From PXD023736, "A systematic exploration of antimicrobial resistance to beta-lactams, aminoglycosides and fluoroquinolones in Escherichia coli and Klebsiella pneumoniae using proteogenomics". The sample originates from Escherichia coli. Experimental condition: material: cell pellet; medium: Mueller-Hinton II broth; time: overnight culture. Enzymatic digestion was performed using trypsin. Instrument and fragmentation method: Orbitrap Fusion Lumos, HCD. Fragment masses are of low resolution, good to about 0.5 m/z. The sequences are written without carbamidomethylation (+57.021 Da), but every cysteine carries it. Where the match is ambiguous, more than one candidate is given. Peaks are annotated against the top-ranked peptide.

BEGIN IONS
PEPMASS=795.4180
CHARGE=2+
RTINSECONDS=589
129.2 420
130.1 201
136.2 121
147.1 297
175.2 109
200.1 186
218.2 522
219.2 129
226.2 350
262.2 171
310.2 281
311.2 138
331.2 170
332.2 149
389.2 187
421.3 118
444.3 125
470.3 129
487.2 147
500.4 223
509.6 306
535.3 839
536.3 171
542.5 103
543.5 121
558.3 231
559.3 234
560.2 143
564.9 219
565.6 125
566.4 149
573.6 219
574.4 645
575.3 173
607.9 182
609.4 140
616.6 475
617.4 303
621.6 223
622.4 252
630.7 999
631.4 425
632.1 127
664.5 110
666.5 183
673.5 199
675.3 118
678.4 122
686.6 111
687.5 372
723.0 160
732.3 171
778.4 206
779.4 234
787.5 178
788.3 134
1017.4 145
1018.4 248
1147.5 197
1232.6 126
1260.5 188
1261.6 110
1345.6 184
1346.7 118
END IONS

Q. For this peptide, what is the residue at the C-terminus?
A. The residue is lysine (K).

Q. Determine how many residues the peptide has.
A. The peptide is 13 residues long.

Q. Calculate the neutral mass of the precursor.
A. The calculation (m/z − 1.00728) × 2 returns 1588.821 Da.

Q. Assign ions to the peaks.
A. y1 +K 147.1; y2 +A 218.2; y3 +I 331.2; y4 +L 444.3; y5 +E 573.6; b3 +RTY 421.3; b4 +H 558.3; b5 +K 686.6; b8 +ESD 1017.4; b8^2 509.6; b10^2 +EL 630.7; y2-H2O 200.1; a1 129.2; immonium Y 136.2

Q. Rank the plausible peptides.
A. RTYHKESDELIAK
Confidence in the match: very high

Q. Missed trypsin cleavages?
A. Yes, 2; the enzyme did not cut after R1 and K5.

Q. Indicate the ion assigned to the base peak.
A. The ion b10^2 accounts for m/z 630.7: the first 10 residues (RTYHKESDEL), charge 2+.